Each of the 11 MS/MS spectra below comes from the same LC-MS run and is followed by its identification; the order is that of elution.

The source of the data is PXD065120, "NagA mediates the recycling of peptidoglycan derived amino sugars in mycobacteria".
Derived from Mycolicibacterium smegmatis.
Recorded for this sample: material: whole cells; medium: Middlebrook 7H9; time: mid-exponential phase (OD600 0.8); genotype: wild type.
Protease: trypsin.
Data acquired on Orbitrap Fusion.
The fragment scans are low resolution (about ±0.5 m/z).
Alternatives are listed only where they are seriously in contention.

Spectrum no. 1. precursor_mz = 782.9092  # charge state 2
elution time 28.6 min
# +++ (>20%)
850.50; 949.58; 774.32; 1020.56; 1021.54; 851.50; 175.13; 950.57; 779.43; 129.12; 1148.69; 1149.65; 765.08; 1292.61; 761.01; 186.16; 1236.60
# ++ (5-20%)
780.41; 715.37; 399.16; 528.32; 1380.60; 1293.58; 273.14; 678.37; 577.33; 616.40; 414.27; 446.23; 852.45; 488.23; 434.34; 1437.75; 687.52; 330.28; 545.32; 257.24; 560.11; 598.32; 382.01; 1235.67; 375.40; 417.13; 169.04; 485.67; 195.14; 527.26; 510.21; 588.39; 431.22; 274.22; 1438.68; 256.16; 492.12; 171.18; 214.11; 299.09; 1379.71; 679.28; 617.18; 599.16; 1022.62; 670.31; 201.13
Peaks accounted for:
169.04: b2-NH3
175.13: y1
186.16: b2
256.16: b3-NH3 or y2-H2O
257.24: y2-NH3
273.14: b3
274.22: y2
330.28: b4
399.16: b5-H2O
417.13: b5
446.23: y4
527.26: b6-H2O
528.32: b6-NH3
545.32: b6
577.33: y5
588.39: a7
598.32: b7-H2O
616.40: b7
678.37: y6
679.28: y6 iso1
715.37: b8
774.32: parent-H2O^2
779.43: y7
780.41: y7 iso1
850.50: y8
851.50: y8 iso1
949.58: y9
950.57: y9 iso1
1020.56: y10
1148.69: y11
1235.67: y12
1292.61: y13
1293.58: y13 iso1
1379.71: y14
Hits:
1. KGSGSQAVATTMATVR, 0.99

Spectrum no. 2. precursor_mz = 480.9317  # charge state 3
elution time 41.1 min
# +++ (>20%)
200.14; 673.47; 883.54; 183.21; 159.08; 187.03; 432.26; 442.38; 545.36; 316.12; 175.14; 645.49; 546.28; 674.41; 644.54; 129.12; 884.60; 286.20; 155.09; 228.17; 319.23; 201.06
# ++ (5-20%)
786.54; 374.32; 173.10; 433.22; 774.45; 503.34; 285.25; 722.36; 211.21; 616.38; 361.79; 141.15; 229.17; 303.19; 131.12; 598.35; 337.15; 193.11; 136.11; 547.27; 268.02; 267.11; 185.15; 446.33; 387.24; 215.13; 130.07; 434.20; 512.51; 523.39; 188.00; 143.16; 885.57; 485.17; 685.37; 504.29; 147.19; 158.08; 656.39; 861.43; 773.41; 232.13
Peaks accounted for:
158.08: y1-NH3
175.14: y1
200.14: a2
228.17: b2
267.11: b3-H2O
285.25: b3 or y2-H2O
286.20: y2-NH3
303.19: y2
319.23: b7-H2O^2
374.32: y3
442.38: y8^2
503.34: y4
504.29: y4 iso1
512.51: y10-H2O^2
598.35: y12-H2O^2 or y5-H2O
616.38: y5
656.39: y6-NH3
673.47: y6
674.41: y6 iso1
786.54: y7
883.54: y8
884.60: y8 iso1
Hits:
1. NIGDGTPLGLEAKR, 0.99

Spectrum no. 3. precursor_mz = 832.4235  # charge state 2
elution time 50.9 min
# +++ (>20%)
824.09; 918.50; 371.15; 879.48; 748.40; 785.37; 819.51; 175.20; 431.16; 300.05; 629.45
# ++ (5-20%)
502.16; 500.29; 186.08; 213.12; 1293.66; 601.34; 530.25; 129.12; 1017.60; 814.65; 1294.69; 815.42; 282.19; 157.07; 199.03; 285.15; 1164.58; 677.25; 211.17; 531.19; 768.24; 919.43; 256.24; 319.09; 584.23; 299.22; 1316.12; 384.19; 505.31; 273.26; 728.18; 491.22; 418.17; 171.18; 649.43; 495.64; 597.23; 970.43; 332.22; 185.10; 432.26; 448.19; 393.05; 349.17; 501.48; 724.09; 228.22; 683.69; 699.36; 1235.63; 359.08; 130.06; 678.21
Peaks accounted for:
129.12: a1
157.07: y1-H2O
175.20: y1
228.22: a2
256.24: b2
332.22: y3-NH3
349.17: y3
371.15: b3
431.16: y4-NH3 or y8-H2O^2
448.19: y4
500.29: b4
748.40: y7-NH3
785.37: b7
879.48: y8
970.43: a9
1164.58: y11
1293.66: y12
1294.69: y12 iso1
Hits:
1. RVDEVADNVFAVSSR, 0.99

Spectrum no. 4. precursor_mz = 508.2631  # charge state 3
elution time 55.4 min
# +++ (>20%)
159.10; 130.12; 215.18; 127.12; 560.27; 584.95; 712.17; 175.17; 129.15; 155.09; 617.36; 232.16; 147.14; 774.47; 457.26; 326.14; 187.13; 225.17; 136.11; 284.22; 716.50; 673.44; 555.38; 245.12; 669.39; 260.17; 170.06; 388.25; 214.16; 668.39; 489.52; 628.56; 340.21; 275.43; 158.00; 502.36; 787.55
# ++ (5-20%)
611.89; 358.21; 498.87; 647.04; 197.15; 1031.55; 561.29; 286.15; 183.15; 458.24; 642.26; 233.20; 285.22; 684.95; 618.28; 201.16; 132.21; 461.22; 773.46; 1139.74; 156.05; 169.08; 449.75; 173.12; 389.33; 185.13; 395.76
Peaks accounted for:
127.12: a2
129.15: y1-H2O
147.14: y1
155.09: b2
187.13: y3^2
260.17: y2
457.26: y12^3
489.52: y13^3
502.36: y4
584.95: y10^2
617.36: y5
618.28: y5 iso1
628.56: y11^2
684.95: y12^2
716.50: y6
787.55: y7
1031.55: y9
Hits:
1. GPLSHDEAVDELLK, 0.99

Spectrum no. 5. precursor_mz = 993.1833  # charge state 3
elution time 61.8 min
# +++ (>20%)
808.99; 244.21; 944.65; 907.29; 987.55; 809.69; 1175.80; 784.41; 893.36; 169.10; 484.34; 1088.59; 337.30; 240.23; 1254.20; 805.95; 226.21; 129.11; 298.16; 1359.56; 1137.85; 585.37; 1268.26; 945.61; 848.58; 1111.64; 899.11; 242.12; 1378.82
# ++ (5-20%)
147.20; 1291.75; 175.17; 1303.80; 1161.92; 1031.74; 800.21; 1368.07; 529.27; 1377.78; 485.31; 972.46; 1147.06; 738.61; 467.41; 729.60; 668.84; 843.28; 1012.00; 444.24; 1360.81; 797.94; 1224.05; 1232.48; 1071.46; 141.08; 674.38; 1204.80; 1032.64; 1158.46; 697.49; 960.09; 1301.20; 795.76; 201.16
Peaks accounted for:
129.11: y1-H2O
147.20: y1
226.21: y2-H2O
244.21: y2
444.24: y4
784.41: b21^3
795.76: y16^2
899.11: b15^2
907.29: b7
944.65: b26^3
987.55: parent-H2O^3
1012.00: b17^2
1111.64: b19^2
1147.06: b20^2
1158.46: y22^2
1175.80: b21^2
1232.48: b22^2
1368.07: b25^2
Hits:
1. YTELRPFVMHINHTGPQLSAGLAAEPK, 0.99

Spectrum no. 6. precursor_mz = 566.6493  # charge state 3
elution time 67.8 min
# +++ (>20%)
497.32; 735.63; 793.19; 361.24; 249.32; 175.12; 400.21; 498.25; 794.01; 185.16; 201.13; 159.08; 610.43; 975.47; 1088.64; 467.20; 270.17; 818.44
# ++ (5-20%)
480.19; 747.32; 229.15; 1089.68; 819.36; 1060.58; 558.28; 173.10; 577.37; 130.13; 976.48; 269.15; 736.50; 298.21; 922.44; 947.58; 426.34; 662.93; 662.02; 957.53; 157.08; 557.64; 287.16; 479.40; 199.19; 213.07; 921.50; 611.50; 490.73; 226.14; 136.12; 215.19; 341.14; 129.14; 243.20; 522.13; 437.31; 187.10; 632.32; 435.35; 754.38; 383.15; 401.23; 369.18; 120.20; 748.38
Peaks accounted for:
120.20: Imm-F
175.12: y1
201.13: a2
229.15: b2
249.32: y4^2
400.21: y3
401.23: y3 iso1
479.40: b8-H2O^2 or y4-H2O
497.32: y4
498.25: y4 iso1
610.43: y5
611.50: y5 iso1
662.02: y11^2
735.63: y12^2
793.19: y13^2
921.50: y8-NH3
957.53: b8-H2O
975.47: b8
976.48: b8 iso1
1088.64: b9
1089.68: b9 iso1
Hits:
1. IDFIRDQSLLPPQR, 0.99

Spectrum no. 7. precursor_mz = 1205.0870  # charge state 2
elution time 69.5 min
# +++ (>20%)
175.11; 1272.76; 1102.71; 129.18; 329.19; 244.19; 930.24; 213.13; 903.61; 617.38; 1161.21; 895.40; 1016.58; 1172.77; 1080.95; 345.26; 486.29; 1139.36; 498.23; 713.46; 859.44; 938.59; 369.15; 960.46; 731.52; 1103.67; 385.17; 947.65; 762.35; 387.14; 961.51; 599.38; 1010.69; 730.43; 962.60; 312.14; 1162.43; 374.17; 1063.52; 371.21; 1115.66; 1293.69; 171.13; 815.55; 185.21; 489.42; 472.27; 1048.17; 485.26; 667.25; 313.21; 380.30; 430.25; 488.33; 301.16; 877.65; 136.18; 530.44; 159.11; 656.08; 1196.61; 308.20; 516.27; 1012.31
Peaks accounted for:
129.18: y1-H2O
136.18: Imm-Y
244.19: y2
345.26: y3
387.14: b4
498.23: b5-H2O
516.27: b5
530.44: y5
617.38: y6
731.52: y7
762.35: b7-H2O
815.55: y15^2
895.40: b8
947.65: y17^2
1012.31: y18^2
1102.71: y10
1103.67: y10 iso1
1272.76: y12
Hits:
1. LDGTETYDIEGIEELNSGKTPK, 0.99

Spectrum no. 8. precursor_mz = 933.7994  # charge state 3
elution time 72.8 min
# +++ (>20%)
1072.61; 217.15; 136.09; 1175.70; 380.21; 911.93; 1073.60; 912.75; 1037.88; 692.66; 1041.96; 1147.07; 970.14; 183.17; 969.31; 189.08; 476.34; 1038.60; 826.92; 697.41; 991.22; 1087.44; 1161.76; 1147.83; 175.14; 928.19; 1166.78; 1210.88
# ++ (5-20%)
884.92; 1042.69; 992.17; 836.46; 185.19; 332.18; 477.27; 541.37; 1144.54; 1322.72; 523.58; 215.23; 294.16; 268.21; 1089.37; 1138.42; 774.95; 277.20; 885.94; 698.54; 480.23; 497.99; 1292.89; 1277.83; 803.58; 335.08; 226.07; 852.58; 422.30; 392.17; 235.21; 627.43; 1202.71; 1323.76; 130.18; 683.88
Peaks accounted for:
130.18: y1-NH3
136.09: Imm-Y
189.08: a2
217.15: b2
380.21: b3
480.23: y12^3 or a5
541.37: y5
697.41: y6
698.54: y6 iso1
774.95: y13-H2O^2
884.92: y15^2
928.19: parent-H2O^3
991.22: y17^2
1041.96: y18^2
1072.61: y9
1073.60: y9 iso1
1147.07: y20^2
1210.88: y22^2
1322.72: y11
1323.76: y11 iso1
Hits:
1. SEYAGPITIVSDEDHLPYDRPPLSK, 0.90

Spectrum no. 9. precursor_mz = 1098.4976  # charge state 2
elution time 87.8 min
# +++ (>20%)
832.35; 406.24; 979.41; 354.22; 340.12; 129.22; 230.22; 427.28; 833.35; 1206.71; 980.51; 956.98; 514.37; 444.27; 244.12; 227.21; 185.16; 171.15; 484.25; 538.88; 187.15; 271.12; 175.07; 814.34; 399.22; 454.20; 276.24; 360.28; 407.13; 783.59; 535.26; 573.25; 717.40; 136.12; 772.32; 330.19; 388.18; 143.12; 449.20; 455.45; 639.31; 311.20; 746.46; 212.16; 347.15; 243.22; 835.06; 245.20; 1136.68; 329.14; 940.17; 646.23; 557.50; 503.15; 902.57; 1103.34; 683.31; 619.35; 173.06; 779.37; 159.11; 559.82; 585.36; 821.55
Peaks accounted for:
136.12: Imm-Y
143.12: b2
244.12: b3
354.22: b4-H2O
406.24: y3
535.26: y4
573.25: b6-NH3
639.31: y12^2
746.46: y14^2
832.35: y7
833.35: y7 iso1
979.41: y8
980.51: y8 iso1
1206.71: y11
Hits:
1. AATQFADDVAAGVFPAEEHSY, 0.90

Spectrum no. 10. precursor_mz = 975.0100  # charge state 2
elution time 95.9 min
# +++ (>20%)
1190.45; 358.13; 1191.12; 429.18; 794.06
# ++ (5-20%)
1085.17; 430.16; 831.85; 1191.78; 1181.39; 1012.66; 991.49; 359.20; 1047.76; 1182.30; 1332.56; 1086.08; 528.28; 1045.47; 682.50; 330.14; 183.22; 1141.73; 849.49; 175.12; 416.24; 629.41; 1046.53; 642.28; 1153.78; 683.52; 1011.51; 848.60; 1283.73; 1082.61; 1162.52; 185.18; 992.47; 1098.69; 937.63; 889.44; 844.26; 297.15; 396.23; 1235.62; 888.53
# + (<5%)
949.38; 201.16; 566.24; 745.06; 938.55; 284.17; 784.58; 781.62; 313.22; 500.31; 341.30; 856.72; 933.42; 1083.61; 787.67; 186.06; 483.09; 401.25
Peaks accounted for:
175.12: y1
566.24: b7-H2O
831.85: y17^2
849.49: b10-H2O
1011.51: y9
1082.61: y10
1083.61: y10 iso1
Hits:
1. TSVPAGAVALAGEFSGVYPR, 0.90

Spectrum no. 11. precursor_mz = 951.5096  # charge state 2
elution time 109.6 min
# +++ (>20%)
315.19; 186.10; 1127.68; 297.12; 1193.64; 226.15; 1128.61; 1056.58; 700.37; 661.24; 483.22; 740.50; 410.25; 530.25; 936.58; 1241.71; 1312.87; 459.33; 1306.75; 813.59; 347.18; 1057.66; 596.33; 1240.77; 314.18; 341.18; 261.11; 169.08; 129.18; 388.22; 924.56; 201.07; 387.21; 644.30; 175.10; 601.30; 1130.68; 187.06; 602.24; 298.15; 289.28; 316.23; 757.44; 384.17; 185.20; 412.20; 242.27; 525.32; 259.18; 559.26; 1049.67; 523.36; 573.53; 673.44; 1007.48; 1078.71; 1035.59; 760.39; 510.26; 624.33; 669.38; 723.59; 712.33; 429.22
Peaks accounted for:
129.18: y1-H2O
169.08: b2-NH3
186.10: b2
201.07: y2-NH3
289.28: y3
297.12: b3-H2O
315.19: b3
388.22: y4
459.33: y5
530.25: y6
601.30: y7
644.30: b6-NH3
661.24: b6
700.37: y8
757.44: b7-NH3
813.59: y9
1056.58: y11
1057.66: y11 iso1
1127.68: y12
1128.61: y12 iso1
1240.77: y13
Hits:
1. NAEFQALADQIVAAAVAAK selected as M+1, 0.90